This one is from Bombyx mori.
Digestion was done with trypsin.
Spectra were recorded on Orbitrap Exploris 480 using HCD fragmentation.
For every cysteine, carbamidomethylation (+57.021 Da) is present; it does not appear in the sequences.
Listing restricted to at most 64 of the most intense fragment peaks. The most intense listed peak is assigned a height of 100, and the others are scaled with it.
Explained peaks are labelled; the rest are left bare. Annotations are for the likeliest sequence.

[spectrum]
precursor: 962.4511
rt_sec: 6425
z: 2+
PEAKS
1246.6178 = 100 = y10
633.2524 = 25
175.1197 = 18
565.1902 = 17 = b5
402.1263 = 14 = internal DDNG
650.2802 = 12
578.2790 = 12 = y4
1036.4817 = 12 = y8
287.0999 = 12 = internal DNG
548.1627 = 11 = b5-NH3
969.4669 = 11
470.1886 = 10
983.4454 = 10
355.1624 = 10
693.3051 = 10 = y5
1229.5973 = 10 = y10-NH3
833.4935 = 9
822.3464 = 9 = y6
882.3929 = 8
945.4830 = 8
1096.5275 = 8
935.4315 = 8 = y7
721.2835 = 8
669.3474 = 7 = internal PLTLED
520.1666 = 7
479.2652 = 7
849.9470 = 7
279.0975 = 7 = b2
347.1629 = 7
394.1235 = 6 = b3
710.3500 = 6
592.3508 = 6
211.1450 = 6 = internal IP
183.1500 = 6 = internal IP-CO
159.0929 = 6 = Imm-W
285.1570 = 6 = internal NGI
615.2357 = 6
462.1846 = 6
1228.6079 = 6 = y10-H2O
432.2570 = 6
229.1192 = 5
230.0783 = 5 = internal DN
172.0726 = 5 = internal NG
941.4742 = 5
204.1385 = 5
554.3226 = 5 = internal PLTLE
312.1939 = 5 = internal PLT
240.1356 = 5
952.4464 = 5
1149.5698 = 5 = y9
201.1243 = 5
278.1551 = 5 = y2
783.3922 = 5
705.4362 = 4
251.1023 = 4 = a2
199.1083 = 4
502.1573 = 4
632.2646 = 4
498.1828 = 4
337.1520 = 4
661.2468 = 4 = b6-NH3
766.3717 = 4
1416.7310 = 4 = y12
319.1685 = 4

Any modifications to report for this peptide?
No, none to report.

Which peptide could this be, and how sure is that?
#1 YDDNGIPLTLEDNWMK (0.90)

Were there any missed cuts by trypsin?
Zero.

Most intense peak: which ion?
m/z 1246.6178 is identified as y10, representing the last 10 residues (PLTLEDNWMK), charge 1+.

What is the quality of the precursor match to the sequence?
Calculation gives m/z 962.4433, hence an error of +8.1 ppm.